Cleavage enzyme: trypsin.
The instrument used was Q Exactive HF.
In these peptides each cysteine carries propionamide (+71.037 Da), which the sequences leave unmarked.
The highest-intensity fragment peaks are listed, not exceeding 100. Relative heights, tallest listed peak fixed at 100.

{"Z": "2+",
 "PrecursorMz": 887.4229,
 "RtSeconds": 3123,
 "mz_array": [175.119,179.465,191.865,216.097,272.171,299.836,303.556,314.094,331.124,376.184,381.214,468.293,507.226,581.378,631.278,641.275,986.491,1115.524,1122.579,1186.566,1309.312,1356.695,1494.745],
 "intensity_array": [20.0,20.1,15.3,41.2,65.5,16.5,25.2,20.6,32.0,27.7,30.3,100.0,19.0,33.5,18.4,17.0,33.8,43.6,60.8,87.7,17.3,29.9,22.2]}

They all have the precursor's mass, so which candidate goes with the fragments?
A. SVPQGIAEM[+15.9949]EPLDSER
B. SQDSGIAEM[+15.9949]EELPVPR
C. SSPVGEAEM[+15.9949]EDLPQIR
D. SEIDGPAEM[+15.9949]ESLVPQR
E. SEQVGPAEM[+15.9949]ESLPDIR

Candidate B: SQDSGIAEM[+15.9949]EELPVPR.

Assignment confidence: 99%
Peak assignments: 175.119 = y1, 216.097 = b2, 272.171 = y2, 314.094 = b3-NH3, 331.124 = b3, 468.293 = y4, 581.378 = y5, 986.491 = y8, 1115.524 = y9, 1122.579 = y10-CH4SO, 1186.566 = y10, 1356.695 = y12, 1494.745 = y14-CH4SO